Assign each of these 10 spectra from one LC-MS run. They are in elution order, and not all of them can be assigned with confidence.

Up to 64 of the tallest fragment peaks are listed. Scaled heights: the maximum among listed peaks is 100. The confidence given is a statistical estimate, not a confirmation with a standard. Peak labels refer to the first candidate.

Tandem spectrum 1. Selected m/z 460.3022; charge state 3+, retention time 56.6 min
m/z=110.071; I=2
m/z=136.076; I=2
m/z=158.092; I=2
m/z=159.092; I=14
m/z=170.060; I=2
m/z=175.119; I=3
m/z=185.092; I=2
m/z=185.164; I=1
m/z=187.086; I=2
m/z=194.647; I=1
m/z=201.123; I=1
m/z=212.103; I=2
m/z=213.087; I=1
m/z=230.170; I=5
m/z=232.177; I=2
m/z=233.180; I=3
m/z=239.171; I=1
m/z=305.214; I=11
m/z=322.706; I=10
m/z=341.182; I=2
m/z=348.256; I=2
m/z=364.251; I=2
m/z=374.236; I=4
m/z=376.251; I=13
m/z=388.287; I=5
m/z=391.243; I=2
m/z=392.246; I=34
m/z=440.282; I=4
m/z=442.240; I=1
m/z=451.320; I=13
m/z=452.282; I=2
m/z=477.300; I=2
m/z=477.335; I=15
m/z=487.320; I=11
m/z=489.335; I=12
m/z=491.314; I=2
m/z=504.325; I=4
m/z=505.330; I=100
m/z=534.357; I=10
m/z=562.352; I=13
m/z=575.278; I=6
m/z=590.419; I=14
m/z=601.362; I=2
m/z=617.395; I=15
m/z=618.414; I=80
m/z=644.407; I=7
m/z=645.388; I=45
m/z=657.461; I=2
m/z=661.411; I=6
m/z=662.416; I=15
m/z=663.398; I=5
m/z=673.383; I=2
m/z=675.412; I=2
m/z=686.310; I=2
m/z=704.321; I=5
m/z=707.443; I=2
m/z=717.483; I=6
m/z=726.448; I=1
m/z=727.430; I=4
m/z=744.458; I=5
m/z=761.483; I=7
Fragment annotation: {"212.103": "int. QT[Dehydrated]", "305.214": "cleaved tag", "322.706": "y_3-H2O++", "364.251": "a_1", "392.246": "b_1", "451.320": "y_1", "477.335": "a_2", "487.320": "b_2-H2O", "505.330": "b_2", "534.357": "y_2", "590.419": "a_3", "618.414": "b_3", "644.407": "y_3-H2O", "645.388": "y_3-NH3", "662.416": "y_3", "717.483": "b_4", "744.458": "y_4-NH3", "761.483": "y_4"}
Candidate: [TMTpro]-SLLVQT[Dehydrated]K[TMTpro] (prob. 0.45); else [TMTpro]-SILVQT[Dehydrated]K[TMTpro] (prob. 0.45)

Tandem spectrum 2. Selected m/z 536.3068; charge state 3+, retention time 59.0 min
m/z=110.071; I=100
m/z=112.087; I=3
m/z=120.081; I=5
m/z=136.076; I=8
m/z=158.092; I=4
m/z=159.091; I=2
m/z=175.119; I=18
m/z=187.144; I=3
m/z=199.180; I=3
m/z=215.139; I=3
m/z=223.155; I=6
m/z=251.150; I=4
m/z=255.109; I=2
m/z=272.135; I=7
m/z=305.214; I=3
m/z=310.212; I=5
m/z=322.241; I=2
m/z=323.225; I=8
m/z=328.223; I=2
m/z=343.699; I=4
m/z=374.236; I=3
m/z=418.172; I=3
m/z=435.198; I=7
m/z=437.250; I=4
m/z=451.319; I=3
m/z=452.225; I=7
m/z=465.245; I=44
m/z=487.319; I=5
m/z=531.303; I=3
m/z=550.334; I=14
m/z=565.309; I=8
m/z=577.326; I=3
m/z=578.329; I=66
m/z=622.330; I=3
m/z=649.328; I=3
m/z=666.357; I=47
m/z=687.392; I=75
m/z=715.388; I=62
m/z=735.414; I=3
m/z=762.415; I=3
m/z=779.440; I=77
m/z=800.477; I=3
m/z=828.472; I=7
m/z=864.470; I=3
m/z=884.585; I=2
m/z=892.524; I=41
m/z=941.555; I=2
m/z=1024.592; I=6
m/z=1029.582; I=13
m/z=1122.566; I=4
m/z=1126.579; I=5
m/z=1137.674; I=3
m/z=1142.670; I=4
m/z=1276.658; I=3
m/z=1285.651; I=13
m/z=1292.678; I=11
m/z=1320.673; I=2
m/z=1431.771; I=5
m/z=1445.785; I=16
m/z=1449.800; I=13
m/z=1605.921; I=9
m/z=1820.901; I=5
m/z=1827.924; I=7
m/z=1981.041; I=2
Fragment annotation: {"110.071": "H immonium", "112.087": "R-NH3 immonium", "136.076": "Y immonium", "158.092": "y_1-NH3", "175.119": "y_1", "187.144": "int. IT-CO", "215.139": "int. IT", "223.155": "int. LH-CO", "251.150": "int. LH", "272.135": "y_2-NH3", "305.214": "cleaved tag", "310.212": "int. IIT-H2O", "328.223": "int. IIT", "435.198": "y_3-NH3", "437.250": "a_1", "452.225": "y_3", "465.245": "b_1", "550.334": "a_2", "565.309": "y_4", "578.329": "b_2", "649.328": "y_5-NH3", "666.357": "y_5", "687.392": "a_3", "715.388": "b_3", "762.415": "y_6-NH3", "779.440": "y_6", "800.477": "a_4", "828.472": "b_4", "892.524": "y_7", "941.555": "b_5", "1024.592": "b_6-H2O", "1029.582": "y_8", "1137.674": "b_7-H2O", "1142.670": "y_9"}
Candidate: [TMTpro]-C[Carbamidomethyl]LHIITLYNR (prob. 0.99)
Formula: C66[13C]7H120N18[15N]2O18S
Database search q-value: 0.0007
Order taken from the database: Y8-N9

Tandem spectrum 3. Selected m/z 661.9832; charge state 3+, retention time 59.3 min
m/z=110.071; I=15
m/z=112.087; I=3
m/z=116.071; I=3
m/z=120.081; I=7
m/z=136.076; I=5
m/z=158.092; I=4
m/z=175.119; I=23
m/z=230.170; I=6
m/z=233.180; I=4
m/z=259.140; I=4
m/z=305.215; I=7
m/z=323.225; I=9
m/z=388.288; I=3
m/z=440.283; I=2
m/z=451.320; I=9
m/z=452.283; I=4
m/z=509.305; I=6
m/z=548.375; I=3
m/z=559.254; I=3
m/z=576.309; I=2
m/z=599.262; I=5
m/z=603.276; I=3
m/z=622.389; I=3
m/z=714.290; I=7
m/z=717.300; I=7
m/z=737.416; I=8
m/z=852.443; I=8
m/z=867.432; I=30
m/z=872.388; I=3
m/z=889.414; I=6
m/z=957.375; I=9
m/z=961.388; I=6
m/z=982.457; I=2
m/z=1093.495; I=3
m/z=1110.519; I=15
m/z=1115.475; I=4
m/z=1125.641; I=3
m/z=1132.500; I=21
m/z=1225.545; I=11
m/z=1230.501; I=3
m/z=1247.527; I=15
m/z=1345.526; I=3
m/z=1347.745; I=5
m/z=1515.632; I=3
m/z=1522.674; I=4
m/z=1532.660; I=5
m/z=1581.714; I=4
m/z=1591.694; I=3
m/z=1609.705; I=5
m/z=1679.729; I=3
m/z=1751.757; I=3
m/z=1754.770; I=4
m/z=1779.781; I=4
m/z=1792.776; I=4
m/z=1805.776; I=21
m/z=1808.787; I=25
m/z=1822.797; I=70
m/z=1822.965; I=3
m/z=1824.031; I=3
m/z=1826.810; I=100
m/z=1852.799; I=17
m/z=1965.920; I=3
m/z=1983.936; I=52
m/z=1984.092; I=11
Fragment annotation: {"112.087": "R-NH3 immonium", "120.081": "F immonium", "136.076": "Y immonium", "158.092": "y_1-NH3", "175.119": "y_1", "259.140": "y_2-NH3", "305.215": "cleaved tag", "452.283": "b_1", "509.305": "b_2", "576.309": "y_5", "622.389": "b_3", "737.416": "b_4", "852.443": "b_5", "867.432": "y_7", "1115.475": "y_9-NH3", "1132.500": "y_9", "1230.501": "y_10-NH3", "1247.527": "y_10", "1345.526": "y_11-NH3", "1515.632": "y_13-NH3", "1522.674": "b_10", "1532.660": "y_13", "1581.714": "a_11", "1591.694": "b_11-H2O", "1609.705": "b_11", "1983.936": "prec"}
Candidate: [TMTpro]-FGIDDQDYQNSVTR plus a sodium ion in place of a proton (+21.982 Da), site not determined (prob. 0.90)
Species: Rattus norvegicus

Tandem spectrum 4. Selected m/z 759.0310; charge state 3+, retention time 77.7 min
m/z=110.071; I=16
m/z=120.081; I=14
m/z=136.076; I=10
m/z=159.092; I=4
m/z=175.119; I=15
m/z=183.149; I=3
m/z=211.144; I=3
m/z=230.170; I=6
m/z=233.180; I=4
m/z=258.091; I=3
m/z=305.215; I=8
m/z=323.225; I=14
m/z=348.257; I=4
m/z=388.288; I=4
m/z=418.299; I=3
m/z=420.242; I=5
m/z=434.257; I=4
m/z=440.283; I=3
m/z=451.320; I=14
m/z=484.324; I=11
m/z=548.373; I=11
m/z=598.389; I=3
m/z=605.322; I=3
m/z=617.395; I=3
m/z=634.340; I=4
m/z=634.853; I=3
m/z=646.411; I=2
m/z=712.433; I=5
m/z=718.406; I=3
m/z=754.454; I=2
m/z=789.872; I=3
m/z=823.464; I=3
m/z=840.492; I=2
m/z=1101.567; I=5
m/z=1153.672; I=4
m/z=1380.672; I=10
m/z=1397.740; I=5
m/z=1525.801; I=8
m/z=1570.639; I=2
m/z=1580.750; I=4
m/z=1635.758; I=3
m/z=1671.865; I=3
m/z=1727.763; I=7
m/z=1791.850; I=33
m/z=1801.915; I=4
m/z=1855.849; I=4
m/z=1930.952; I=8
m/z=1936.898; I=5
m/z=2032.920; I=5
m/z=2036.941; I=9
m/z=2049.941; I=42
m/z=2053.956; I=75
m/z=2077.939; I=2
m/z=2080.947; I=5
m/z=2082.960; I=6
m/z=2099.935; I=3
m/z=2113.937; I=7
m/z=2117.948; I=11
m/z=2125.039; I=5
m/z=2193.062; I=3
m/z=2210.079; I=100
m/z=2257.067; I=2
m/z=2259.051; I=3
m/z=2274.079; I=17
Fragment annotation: {"159.092": "W immonium", "175.119": "y_1", "305.215": "cleaved tag", "420.242": "b_1", "484.324": "y_4", "1101.567": "y_9", "1580.750": "y_13", "1727.763": "b_13-CH4SO", "1791.850": "y_16-CH4SO", "1855.849": "y_16", "2082.960": "b_16-H2O"}
Candidate: [TMTpro]-DAGM[Oxidation]AEAWLC[Carbamidomethyl]SQEPLVR and a sodium ion in place of a proton (+21.982 Da), position not fixed by the fragments (prob. 0.30); else other (prob. 0.70)

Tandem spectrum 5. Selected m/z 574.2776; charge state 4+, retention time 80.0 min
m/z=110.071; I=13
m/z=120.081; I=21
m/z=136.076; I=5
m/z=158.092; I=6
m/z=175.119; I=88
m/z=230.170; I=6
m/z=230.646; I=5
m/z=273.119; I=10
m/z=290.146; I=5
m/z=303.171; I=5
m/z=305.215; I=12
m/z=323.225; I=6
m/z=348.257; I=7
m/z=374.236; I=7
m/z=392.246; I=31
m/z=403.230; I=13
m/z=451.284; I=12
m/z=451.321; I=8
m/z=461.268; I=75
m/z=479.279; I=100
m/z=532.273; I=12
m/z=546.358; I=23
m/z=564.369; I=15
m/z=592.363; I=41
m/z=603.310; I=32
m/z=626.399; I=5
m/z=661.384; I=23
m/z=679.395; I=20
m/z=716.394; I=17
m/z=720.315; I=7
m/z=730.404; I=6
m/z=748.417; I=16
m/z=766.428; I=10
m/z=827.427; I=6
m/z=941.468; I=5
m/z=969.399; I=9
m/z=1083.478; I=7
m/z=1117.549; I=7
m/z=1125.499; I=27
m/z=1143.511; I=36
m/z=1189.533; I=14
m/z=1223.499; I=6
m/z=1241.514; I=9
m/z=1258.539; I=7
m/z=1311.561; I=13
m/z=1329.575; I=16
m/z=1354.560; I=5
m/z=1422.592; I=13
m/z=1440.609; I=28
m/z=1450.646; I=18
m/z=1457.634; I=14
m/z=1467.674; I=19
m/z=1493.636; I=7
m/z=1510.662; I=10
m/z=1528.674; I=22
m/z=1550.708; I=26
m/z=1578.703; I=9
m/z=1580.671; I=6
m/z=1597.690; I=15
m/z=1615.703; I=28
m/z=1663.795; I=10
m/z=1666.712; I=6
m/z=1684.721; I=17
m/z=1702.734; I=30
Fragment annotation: {"120.081": "F immonium", "158.092": "y_1-NH3", "175.119": "y_1", "273.119": "y_2-NH3", "290.146": "y_2", "305.215": "cleaved tag", "392.246": "b_1", "403.230": "y_3", "451.284": "a_2", "461.268": "b_2-H2O", "479.279": "b_2", "532.273": "y_4", "564.369": "a_3", "592.363": "b_3", "603.310": "y_5", "661.384": "b_4-H2O", "679.395": "b_4", "716.394": "y_6", "720.315": "y_12-H2O++", "748.417": "b_5-H2O", "766.428": "b_5", "827.427": "y_7-NH3", "941.468": "y_8-NH3", "1189.533": "b_9", "1241.514": "y_10-NH3", "1258.539": "y_10", "1311.561": "y_11-H2O", "1329.575": "y_11", "1440.609": "y_12-NH3", "1450.646": "b_11", "1457.634": "y_12", "1510.662": "y_13-H2O", "1528.674": "y_13", "1550.708": "a_12", "1578.703": "b_12", "1597.690": "y_14-H2O", "1615.703": "y_14", "1684.721": "y_15-H2O", "1702.734": "y_15"}
Candidate: [TMTpro]-SSLSSAQADFNQLAELDR + a calcium ion in place of two protons (+37.947 Da) (site open) (prob. 0.90)

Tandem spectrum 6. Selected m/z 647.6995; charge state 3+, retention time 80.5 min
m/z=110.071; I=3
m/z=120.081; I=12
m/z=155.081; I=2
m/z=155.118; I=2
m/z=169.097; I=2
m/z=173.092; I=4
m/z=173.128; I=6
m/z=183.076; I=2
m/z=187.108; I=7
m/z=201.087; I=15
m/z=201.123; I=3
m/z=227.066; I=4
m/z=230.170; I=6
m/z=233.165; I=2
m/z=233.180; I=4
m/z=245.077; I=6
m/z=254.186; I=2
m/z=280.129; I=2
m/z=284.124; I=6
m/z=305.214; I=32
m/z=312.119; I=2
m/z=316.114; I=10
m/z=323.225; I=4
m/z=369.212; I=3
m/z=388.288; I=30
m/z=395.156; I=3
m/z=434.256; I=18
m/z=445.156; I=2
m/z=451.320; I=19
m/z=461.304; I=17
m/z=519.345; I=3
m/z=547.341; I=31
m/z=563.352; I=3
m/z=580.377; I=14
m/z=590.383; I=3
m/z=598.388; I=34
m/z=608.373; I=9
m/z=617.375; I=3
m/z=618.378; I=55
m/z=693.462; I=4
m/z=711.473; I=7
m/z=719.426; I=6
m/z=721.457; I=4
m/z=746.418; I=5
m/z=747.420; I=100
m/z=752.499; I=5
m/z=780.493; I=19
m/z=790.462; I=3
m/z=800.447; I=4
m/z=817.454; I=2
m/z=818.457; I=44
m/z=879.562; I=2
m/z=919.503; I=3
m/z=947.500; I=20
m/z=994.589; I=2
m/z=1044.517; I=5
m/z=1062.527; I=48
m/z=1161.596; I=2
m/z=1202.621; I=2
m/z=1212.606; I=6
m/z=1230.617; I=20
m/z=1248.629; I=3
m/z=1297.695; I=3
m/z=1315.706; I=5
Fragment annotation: {"120.081": "F immonium", "169.097": "int. VS[Dehydrated]", "173.092": "int. AE-CO", "183.076": "int. AE-H2O", "201.087": "int. AE", "227.066": "int. ED-H2O", "245.077": "int. ED", "284.124": "int. DVS[Dehydrated]", "305.214": "cleaved tag", "316.114": "int. AED", "434.256": "b_1", "445.156": "int. EAED", "451.320": "y_1", "519.345": "a_2", "547.341": "b_2", "580.377": "y_2-H2O", "590.383": "a_3", "598.388": "y_2", "618.378": "b_3", "693.462": "y_3-H2O", "711.473": "y_3", "719.426": "a_4", "747.420": "b_4", "780.493": "y_4", "790.462": "a_5", "800.447": "b_5-H2O", "818.457": "b_5", "879.562": "y_5", "919.503": "a_6", "947.500": "b_6", "994.589": "y_6", "1044.517": "b_7-H2O", "1062.527": "b_7", "1161.596": "b_8", "1202.621": "a_9", "1212.606": "b_9-H2O", "1230.617": "b_9"}
Candidate: [TMTpro]-ELAEAEDVS[Dehydrated]IFK[TMTpro] (prob. 0.90)
Formula: C76[13C]14H143N15[15N]4O27
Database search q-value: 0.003
Order taken from the database: none

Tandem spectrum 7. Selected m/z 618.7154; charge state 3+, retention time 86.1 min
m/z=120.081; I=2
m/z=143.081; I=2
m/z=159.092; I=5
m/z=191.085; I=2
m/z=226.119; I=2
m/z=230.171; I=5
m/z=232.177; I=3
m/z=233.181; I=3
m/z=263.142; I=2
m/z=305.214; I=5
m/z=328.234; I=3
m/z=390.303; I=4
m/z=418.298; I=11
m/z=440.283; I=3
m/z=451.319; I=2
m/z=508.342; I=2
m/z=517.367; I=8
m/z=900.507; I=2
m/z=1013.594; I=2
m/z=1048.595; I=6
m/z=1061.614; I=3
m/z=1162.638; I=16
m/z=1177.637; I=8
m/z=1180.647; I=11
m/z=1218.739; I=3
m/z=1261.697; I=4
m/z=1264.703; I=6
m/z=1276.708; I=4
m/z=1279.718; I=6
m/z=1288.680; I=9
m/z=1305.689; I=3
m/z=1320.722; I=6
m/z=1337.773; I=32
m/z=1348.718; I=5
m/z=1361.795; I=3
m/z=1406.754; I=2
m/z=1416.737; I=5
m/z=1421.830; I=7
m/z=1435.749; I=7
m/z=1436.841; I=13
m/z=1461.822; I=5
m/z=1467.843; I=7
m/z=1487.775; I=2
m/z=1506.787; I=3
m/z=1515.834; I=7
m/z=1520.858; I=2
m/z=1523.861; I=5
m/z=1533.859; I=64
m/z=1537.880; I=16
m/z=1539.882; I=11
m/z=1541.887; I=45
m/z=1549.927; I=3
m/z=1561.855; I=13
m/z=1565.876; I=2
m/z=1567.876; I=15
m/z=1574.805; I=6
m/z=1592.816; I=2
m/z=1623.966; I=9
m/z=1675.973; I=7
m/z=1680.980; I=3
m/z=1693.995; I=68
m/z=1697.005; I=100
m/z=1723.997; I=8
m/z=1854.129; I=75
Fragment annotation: {"305.214": "cleaved tag", "390.303": "a_1", "418.298": "b_1", "451.319": "y_1", "508.342": "y_2", "517.367": "b_2", "900.507": "y_5", "1013.594": "y_6", "1218.739": "b_8", "1337.773": "y_9", "1436.841": "y_10", "1854.129": "prec"}
Candidate: [TMTpro]-IVPNILLEQGK[TMTpro] with a sodium ion in place of a proton (+21.982 Da); the site is not settled (prob. 0.40); else other (prob. 0.60)

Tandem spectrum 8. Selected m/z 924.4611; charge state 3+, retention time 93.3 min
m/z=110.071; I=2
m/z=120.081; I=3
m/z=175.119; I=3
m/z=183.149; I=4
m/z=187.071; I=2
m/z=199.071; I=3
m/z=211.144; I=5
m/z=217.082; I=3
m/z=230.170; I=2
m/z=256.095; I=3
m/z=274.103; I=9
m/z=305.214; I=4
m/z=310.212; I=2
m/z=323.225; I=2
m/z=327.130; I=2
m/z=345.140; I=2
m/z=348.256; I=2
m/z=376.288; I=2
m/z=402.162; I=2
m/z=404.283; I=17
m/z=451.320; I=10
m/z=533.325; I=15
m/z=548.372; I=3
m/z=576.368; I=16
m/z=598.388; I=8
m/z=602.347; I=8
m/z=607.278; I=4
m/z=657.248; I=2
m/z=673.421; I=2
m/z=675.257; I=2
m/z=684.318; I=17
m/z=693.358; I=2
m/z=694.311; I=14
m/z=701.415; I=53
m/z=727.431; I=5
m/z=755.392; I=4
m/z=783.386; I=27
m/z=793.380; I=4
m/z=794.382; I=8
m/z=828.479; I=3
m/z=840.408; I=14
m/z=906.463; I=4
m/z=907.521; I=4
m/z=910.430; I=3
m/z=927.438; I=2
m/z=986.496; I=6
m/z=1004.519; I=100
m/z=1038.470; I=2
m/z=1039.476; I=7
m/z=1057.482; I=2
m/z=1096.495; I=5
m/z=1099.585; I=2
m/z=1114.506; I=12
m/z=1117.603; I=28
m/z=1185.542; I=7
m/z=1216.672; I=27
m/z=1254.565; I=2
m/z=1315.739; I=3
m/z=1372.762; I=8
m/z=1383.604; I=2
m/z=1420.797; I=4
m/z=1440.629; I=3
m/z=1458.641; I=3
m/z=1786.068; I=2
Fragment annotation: {"175.119": "y_1", "256.095": "int. GSE-H2O", "274.103": "int. GSE", "305.214": "cleaved tag", "310.212": "int. VLP", "345.140": "int. SEGA", "376.288": "a_1", "404.283": "b_1", "533.325": "b_2", "607.278": "y_6", "684.318": "b_3", "694.311": "y_7", "755.392": "a_4", "783.386": "b_4", "793.380": "y_8", "840.408": "b_5", "906.463": "y_9", "927.438": "b_6", "986.496": "y_10-NH3", "1038.470": "b_7-H2O"}
Candidate: [TMTpro]-VEC[Trioxidation]VGSEGASEGVVLPLVSSNSGSR (prob. 0.40); else other (prob. 0.60)

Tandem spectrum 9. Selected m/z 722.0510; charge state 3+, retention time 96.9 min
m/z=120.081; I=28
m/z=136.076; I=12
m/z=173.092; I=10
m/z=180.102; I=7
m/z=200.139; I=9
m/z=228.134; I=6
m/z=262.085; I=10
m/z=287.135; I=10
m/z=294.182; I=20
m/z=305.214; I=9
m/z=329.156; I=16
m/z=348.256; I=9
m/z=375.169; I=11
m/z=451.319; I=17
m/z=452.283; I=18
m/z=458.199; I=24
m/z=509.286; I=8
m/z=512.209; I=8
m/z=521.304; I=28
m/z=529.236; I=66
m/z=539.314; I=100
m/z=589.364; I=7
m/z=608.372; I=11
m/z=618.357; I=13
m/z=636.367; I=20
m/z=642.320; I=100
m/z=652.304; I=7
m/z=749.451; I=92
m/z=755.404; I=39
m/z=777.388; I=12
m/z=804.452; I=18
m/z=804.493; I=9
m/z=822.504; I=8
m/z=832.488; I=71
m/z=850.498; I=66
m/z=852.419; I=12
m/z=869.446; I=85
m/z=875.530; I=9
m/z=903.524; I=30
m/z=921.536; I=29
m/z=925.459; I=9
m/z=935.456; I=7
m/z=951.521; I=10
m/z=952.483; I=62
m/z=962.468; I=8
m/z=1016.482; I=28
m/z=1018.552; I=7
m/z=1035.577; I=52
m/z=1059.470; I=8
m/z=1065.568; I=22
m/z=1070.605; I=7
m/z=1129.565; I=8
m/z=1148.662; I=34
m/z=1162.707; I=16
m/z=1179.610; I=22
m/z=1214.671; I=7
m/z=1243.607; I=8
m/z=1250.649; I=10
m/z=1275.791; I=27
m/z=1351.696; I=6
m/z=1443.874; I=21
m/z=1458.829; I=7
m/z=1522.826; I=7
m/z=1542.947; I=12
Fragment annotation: {"120.081": "F immonium", "173.092": "int. TA", "200.139": "int. NL-CO", "228.134": "int. NL", "262.085": "int. M[Oxidation]N", "287.135": "int. TAN", "305.214": "cleaved tag", "329.156": "y_3", "375.169": "int. NLM[Oxidation]", "452.283": "b_1", "458.199": "y_4", "512.209": "y_5-NH3", "521.304": "b_2-H2O", "529.236": "y_5", "539.314": "b_2", "608.372": "a_3", "618.357": "b_3-H2O", "636.367": "b_3", "642.320": "y_6", "749.451": "b_4", "755.404": "y_7", "822.504": "a_5", "832.488": "b_5-H2O", "850.498": "b_5", "852.419": "y_8-NH3", "869.446": "y_8", "903.524": "b_6-H2O", "921.536": "b_6", "952.483": "y_9-CH4SO", "1016.482": "y_9", "1018.552": "b_7-NH3", "1035.577": "b_7", "1065.568": "y_10-CH4SO", "1129.565": "y_10", "1148.662": "b_8", "1179.610": "y_11-CH4SO", "1243.607": "y_11", "1250.649": "y_12-CH4SO", "1351.696": "y_13-CH4SO", "1458.829": "b_11-CH4SO", "1522.826": "b_11"}
Candidate: [TMTpro]-FSPLTANLM[Oxidation]NLLAEN[Ammonia-loss]GR (prob. 0.70); else other (prob. 0.30)

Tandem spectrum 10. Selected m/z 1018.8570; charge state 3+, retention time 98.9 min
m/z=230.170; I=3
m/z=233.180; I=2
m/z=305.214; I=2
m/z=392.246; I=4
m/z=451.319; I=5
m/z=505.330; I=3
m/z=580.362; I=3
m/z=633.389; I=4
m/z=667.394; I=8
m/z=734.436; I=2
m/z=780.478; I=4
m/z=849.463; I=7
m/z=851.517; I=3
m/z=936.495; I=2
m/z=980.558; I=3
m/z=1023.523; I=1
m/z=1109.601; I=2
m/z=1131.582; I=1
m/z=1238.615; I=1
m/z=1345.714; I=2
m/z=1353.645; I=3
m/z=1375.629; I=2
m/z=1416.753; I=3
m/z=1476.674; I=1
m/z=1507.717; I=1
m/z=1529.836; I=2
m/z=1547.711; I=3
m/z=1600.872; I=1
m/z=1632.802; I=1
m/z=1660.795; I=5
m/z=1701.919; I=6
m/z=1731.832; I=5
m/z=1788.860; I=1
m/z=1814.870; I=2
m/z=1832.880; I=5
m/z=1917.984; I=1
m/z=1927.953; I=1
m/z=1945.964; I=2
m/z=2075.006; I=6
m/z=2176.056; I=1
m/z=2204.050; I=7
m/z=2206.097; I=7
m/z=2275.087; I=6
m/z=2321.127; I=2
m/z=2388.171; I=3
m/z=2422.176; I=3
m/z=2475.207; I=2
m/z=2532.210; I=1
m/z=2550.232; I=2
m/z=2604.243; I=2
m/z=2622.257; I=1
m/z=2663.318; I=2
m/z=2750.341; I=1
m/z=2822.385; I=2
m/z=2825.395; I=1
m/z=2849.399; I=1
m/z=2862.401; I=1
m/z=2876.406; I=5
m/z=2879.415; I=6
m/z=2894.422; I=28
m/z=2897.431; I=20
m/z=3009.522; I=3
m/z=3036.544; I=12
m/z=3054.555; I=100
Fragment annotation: {"305.214": "cleaved tag", "392.246": "b_1", "451.319": "y_1", "505.330": "b_2", "580.362": "y_2", "633.389": "b_3", "667.394": "y_3", "734.436": "b_4", "780.478": "y_4", "849.463": "b_5", "851.517": "y_5", "936.495": "b_6", "980.558": "y_6", "1023.523": "b_7", "1109.601": "y_7", "1238.615": "b_9", "1375.629": "b_10", "1476.674": "b_11", "1547.711": "b_12", "1632.802": "a_13", "1660.795": "b_13", "1731.832": "b_14", "1814.870": "b_15-H2O", "1832.880": "b_15", "1917.984": "y_15", "1927.953": "b_16-H2O", "1945.964": "b_16", "2075.006": "b_17", "2176.056": "a_18", "2204.050": "b_18", "2206.097": "y_18", "2275.087": "b_19", "2321.127": "y_19", "2388.171": "b_20", "2422.176": "y_20", "2475.207": "b_21", "2532.210": "y_21-H2O", "2550.232": "y_21", "2604.243": "b_22", "2663.318": "y_22", "3054.555": "prec"}
Candidate: [TMTpro]-SLQTDSSNTDTALATLEEALSEK[TMTpro], carrying a sodium ion in place of a proton (+21.982 Da) at an undetermined site (prob. 0.90)

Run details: The origin of the sample is Rattus norvegicus. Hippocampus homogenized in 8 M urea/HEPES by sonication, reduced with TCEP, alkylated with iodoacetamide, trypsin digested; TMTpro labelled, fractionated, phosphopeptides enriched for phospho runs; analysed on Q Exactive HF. The sample: material: hippocampus; time: aged (70 weeks old at start); tmt mix: ethanol gavage and water gavage rats; fraction: 18. Digestion enzyme: trypsin. Spectra from Q Exactive HF.